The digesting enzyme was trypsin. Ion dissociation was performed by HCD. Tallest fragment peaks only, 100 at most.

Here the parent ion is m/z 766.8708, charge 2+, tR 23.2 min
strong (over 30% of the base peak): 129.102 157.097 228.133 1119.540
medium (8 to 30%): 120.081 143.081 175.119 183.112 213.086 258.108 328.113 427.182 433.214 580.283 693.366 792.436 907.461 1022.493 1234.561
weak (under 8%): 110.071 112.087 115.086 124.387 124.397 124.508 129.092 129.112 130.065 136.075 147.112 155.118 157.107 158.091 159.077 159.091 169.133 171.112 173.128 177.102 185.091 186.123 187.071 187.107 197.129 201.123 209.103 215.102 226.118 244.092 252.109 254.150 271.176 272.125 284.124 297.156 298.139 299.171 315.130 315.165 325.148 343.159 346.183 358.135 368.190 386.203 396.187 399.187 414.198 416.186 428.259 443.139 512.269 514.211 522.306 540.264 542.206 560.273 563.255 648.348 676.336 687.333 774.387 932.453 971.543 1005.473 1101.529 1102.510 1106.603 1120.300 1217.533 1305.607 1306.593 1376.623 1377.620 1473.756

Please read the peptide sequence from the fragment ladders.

A precursor at m/z 766.8708 with charge 2+ means a neutral mass of 1531.727 Da.

y-ion series, C-terminus onward, starting at 19.018 (water plus a proton):
y1 175.119: +156.101 = R
y3 346.183: +171.064 = a gap that fits G + N (order open)
y4 433.214: +87.031 = S
y5 580.283: +147.069 = F
y6 693.366: +113.083 = L/I
y7 792.436: +99.070 = V
y8 907.461: +115.025 = D
y9 1022.493: +115.032 = D
y10 1119.540: +97.047 = P
y11 1234.561: +115.021 = D
y12 1305.607: +71.046 = A
Final y -> MH+: 227.13 = a gap that fits A + R, or L/I + N, or Q + V (order open)

The b ions, taken from the N-terminus, build up from a proton (1.007):
b(n) 157.097: +156.090 = a gap that fits R, or G + V (order open)
b(n) 228.133: +71.036 = A
b(n) 299.171: +71.038 = A
b(n) 414.198: +115.027 = D

Putting the steps together: <156.090>AADPDDVLFS<171.064>R. This is not a full sequence. Mass does not tell L from I, so L stands for either.

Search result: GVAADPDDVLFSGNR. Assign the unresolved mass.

GV accounts for the 156.090 gap (calc. 156.090).
GN accounts for the 171.064 gap (calc. 171.064).
Calculated mass 1531.727 Da; observed 1531.727 Da.

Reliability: high, 99%
Identified fragments:
112.087	imm. R-NH3
115.086	int. AA-CO
120.081	imm. F
129.102	a2
129.112	imm. R
143.081	int. AA
157.097	b2
157.107	y1-H2O
158.091	y1-NH3
159.077	int. AD-CO
171.112	int. VA
175.119	y1
185.091	int. DP-CO
187.071	int. AD
187.107	int. DV-CO
213.086	int. DP
215.102	int. DV
228.133	b3
258.108	int. AAD
271.176	a4
284.124	int. ADP
299.171	b4
328.113	int. DPD
346.183	y3
386.203	a5
396.187	b5-H2O
414.198	b5
416.186	y4-NH3
427.182	int. PDDV
433.214	y4
443.139	int. DPDD
540.264	int. PDDVL
560.273	y10^2+
563.255	y5-NH3
580.283	y5
676.336	y6-NH3
687.333	int. PDDVLF
693.366	y6
792.436	y7
907.461	y8
1022.493	y9
1101.529	y10-H2O
1102.510	y10-NH3
1119.540	y10
1217.533	y11-NH3
1234.561	y11
1305.607	y12